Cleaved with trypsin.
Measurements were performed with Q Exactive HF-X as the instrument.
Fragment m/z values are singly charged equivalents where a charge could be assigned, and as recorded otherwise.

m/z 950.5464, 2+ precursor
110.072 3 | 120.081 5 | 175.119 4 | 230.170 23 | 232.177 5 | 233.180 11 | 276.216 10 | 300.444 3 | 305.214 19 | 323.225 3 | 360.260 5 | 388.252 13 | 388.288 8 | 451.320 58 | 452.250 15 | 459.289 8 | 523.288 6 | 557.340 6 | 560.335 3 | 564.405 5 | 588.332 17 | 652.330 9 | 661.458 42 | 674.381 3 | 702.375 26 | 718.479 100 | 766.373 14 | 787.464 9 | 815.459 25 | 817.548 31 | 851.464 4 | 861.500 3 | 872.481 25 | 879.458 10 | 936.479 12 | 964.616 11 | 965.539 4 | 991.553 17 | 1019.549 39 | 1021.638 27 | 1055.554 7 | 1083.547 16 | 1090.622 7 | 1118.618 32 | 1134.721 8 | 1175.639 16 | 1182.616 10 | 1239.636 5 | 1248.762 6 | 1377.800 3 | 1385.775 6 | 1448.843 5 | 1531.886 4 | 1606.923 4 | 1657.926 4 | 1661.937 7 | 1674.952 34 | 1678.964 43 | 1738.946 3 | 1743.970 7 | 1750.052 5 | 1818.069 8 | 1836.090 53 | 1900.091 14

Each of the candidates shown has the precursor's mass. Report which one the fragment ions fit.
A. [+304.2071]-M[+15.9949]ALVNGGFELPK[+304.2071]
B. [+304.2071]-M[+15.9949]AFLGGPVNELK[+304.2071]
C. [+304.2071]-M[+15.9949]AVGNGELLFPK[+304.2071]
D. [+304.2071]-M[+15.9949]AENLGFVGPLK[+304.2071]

[+304.2071]-M[+15.9949]AENLGFVGPLK[+304.2071], listed as D. Matched b and y ions: 7 for A, 6 for B, 5 for C and 20 for D.

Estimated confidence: 0.99
Peak labels: 451.320 y1 | 564.405 y2 | 661.458 y3 | 718.479 y4 | 817.548 y5 | 964.616 y6 | 1021.638 y7 | 1134.721 y8 | 1248.762 y9 | 1377.800 y10 | 1448.843 y11 | 452.250 b1 | 523.288 b2 | 652.330 b3 | 766.373 b4 | 879.458 b5 | 936.479 b6 | 1083.547 b7 | 1182.616 b8 | 1239.636 b9 | 459.289 b2-CH4SO | 588.332 b3-CH4SO | 702.375 b4-CH4SO | 815.459 b5-CH4SO | 872.481 b6-CH4SO | 1019.549 b7-CH4SO | 1118.618 b8-CH4SO | 1175.639 b9-CH4SO | 1385.775 b11-CH4SO | 851.464 a5 | 1055.554 a7 | 1900.091 precursor | 120.081 immonium F | 305.214 cleaved tag